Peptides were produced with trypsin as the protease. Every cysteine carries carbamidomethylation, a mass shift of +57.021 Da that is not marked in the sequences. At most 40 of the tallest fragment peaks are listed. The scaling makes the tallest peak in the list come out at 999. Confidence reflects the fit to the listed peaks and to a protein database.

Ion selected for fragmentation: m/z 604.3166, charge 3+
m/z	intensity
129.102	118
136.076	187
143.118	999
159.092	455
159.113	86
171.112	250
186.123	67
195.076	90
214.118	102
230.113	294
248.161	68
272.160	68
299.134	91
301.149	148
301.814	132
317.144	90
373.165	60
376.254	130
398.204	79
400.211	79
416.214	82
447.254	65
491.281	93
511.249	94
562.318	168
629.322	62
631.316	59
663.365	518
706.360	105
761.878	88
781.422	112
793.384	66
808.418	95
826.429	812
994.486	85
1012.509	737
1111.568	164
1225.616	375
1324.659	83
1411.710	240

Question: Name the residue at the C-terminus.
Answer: K, that is, lysine.

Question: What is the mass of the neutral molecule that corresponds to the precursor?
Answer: (m/z − 1.00728) × 3 = 1809.928 Da.

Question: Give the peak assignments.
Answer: 129.102 y1-H2O, 136.076 immonium Y, 143.118 a2, 159.092 immonium W, 171.112 b2, 186.123 int(VN-CO), 214.118 int(VN), 230.113 int(TQ), 248.161 y2, 272.160 b3, 299.134 int(TQS-H2O), 301.149 int(SVN), 317.144 int(TQS), 376.254 y3, 416.214 int(TQSV), 491.281 y4, 562.318 y5, 663.365 y6, 706.360 y12++, 761.878 y13-NH3++, 781.422 b8-H2O, 808.418 y7-H2O, 826.429 y7, 1012.509 y8, 1111.568 y9, 1225.616 y10, 1411.710 y12

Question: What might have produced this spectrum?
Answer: GITQSVNVWYTADKTK - confident, 99%

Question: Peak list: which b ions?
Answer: b2 and b3.

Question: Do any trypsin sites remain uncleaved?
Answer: It contains 1, located after K14.